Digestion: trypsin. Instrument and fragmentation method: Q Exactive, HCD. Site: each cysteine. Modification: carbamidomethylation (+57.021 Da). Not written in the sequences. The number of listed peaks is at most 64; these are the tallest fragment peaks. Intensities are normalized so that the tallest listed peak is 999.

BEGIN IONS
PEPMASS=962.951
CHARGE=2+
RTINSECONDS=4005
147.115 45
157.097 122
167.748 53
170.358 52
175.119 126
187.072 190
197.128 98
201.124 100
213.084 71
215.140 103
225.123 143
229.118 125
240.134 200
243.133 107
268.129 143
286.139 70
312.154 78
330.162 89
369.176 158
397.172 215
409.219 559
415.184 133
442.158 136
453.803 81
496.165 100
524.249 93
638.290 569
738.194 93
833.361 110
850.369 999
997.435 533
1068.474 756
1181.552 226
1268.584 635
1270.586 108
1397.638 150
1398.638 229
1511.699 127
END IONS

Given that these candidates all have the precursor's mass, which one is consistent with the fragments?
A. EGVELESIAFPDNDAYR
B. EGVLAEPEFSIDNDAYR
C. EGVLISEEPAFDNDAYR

A; EGVELESIAFPDNDAYR.

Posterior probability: 99%
Peak annotations: 157.097 is int(GV), 175.119 is y1, 187.072 is b2, 201.124 is int(SI), 215.140 is int(EL-CO), 225.123 is int(EL-H2O), 229.118 is int(VE), 243.133 is int(EL), 268.129 is b3-H2O, 286.139 is b3, 397.172 is b4-H2O, 409.219 is y3, 415.184 is b4, 442.158 is int(PDND), 524.249 is y4, 638.290 is y5, 850.369 is y7, 997.435 is y8, 1068.474 is y9, 1181.552 is y10, 1268.584 is y11, 1397.638 is y12, 1398.638 is y12 iso1